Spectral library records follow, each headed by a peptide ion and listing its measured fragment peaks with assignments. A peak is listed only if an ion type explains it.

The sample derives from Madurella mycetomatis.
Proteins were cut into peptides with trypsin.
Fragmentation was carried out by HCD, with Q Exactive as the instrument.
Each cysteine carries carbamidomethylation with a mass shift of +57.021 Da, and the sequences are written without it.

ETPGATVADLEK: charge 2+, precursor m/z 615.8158
m/z 147.113 (I=77.7) <y(1)>;
m/z 203.103 (I=22.7) <a(2)>;
m/z 213.086 (I=16.1) <b(2)-H2O>;
m/z 226.118 (I=48.0) <int PGA>;
m/z 276.157 (I=35.3) <y(2)>;
m/z 286.141 (I=30.7) <int VAD>;
m/z 329.184 (I=18.7) <int GATV>;
m/z 389.239 (I=44.4) <y(3)>;
m/z 500.768 (I=34.0) <y(10)++>;
m/z 504.265 (I=22.6) <y(4)>;
m/z 575.304 (I=56.6) <y(5)>;
m/z 674.369 (I=32.3) <y(6)>;
m/z 775.413 (I=59.8) <y(7)>;
m/z 846.455 (I=37.6) <y(8)>;
m/z 903.481 (I=100.0) <y(9)>;
m/z 1000.542 (I=29.2) <y(10)>
Confidence: very high, 99%

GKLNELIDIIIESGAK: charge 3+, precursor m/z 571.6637
m/z 186.124 (I=16.6) <b(2)>;
m/z 199.180 (I=22.3) <int LI-CO>;
m/z 201.122 (I=21.4) <y(2)-NH3>;
m/z 215.139 (I=8.8) <int EL-CO>;
m/z 218.150 (I=13.3) <y(2)>;
m/z 227.176 (I=27.7) <int LI>;
m/z 228.134 (I=8.7) <int LN>;
m/z 229.118 (I=14.4) <int ID>;
m/z 243.135 (I=9.0) <int EL>;
m/z 275.171 (I=20.3) <y(3)>;
m/z 357.175 (I=21.2) <int LNE>;
m/z 362.204 (I=70.4) <y(4)>;
m/z 473.236 (I=15.1) <y(5)-H2O>;
m/z 491.247 (I=43.5) <y(5)>;
m/z 542.294 (I=21.6) <b(5)>;
m/z 604.330 (I=100.0) <y(6)>;
m/z 655.378 (I=30.4) <b(6)>;
m/z 717.413 (I=43.2) <y(7)>;
m/z 775.427 (I=57.6) <b(15)-NH3++>;
m/z 883.490 (I=34.1) <b(8)>
Confidence: very high, 99%

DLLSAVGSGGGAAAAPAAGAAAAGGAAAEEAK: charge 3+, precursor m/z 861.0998
m/z 147.113 (I=18.9) <y(1)>;
m/z 186.087 (I=100.0) <int GGA>;
m/z 200.102 (I=16.3) <int GAA>;
m/z 201.123 (I=47.9) <a(2)>;
m/z 218.150 (I=23.1) <y(2)>;
m/z 229.119 (I=34.4) <b(2)>;
m/z 240.133 (I=59.5) <int AAP>;
m/z 257.123 (I=22.3) <int GGAA>;
m/z 297.155 (I=54.6) <int PAAG>;
m/z 311.171 (I=14.3) <int AAAP>;
m/z 342.206 (I=18.1) <b(3)>;
m/z 347.194 (I=22.3) <y(3)>;
m/z 368.194 (I=44.4) <int PAAGA>;
m/z 439.233 (I=29.3) <int PAAGAA>;
m/z 476.231 (I=20.1) <y(4)>;
m/z 482.263 (I=27.2) <b(5)-H2O>;
m/z 547.273 (I=35.1) <y(5)>;
m/z 599.343 (I=17.8) <b(6)>;
m/z 618.311 (I=19.3) <y(6)>;
m/z 746.365 (I=26.4) <y(8)>;
m/z 803.389 (I=86.5) <y(9)>;
m/z 874.422 (I=70.6) <y(10)>;
m/z 945.469 (I=45.0) <y(11)>;
m/z 1016.499 (I=39.7) <y(12)>;
m/z 1144.573 (I=24.7) <y(14)>;
m/z 1215.594 (I=19.9) <y(15)>;
m/z 1383.688 (I=39.8) <y(17)>
Confidence: very high, 99%